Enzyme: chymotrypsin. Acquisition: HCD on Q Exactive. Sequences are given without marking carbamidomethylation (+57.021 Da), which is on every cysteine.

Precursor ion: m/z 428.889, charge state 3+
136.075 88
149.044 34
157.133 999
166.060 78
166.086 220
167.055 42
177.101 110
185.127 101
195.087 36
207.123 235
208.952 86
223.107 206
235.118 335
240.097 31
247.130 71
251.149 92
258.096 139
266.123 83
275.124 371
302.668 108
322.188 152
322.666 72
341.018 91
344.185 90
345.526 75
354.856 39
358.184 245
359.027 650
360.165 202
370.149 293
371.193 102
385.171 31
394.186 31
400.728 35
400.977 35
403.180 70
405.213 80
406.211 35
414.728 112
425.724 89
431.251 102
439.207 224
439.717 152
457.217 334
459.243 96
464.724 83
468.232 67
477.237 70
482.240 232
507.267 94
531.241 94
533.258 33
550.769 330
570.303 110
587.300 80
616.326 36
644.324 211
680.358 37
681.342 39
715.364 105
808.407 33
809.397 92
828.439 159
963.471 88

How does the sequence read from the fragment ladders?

Precursor record: m/z 428.889 | charge 3+ | neutral mass 1283.645 Da.

The y series is read from the C-terminus and starts from water plus a proton (19.018):
y1 166.086: +147.068 = F
y2 223.107: +57.021 = G
y3 360.165: +137.058 = H
y4 457.217: +97.052 = P
y5 570.303: +113.086 = L/I
y? 963.471: +393.168 = residues not identified by this step
Interval from the last y ion to the full peptide (MH+): 321.18 = residues not identified by this step

b-ion ladder, read starting at the N-terminus, from a single proton (1.007):
b2 185.127: +184.120 = possibly A + L/I (order not shown)
b3 322.188: +137.061 = H
b4 459.243: +137.055 = H
b5 587.300: +128.057 = Q
b6 715.364: +128.064 = Q
b7 828.439: +113.075 = L/I

Partial sequence: <184.120>HHQQLPHGF. L = Leu or Ile.

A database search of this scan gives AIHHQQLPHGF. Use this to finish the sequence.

AI accounts for the 184.120 gap (calc. 184.121).
The peptide's calculated mass is 1283.652 Da.

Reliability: 99%
Fragment ions: 157.133 [a2]; 166.086 [y1]; 185.127 [b2]; 195.087 [internal-HG]; 207.123 [internal-PH-CO]; 223.107 [y2]; 235.118 [internal-PH]; 247.130 [internal-HH-CO]; 251.149 [internal-IH]; 266.123 [internal-HQ]; 275.124 [internal-HH]; 322.188 [b3]; 358.184 [b6 2+]; 360.165 [y3]; 403.180 [internal-HHQ]; 405.213 [y10 3+]; 406.211 [b7-NH3 2+]; 414.728 [b7 2+]; 431.251 [a4]; 439.207 [y4-H2O]; 457.217 [y4]; 459.243 [b4]; 482.240 [y8 2+]; 507.267 [internal-HQQL]; 531.241 [internal-HHQQ]; 550.769 [y9 2+]; 570.303 [y5]; 587.300 [b5]; 681.342 [y6-NH3]; 715.364 [b6]; 809.397 [y7-NH3]; 828.439 [b7]; 963.471 [y8]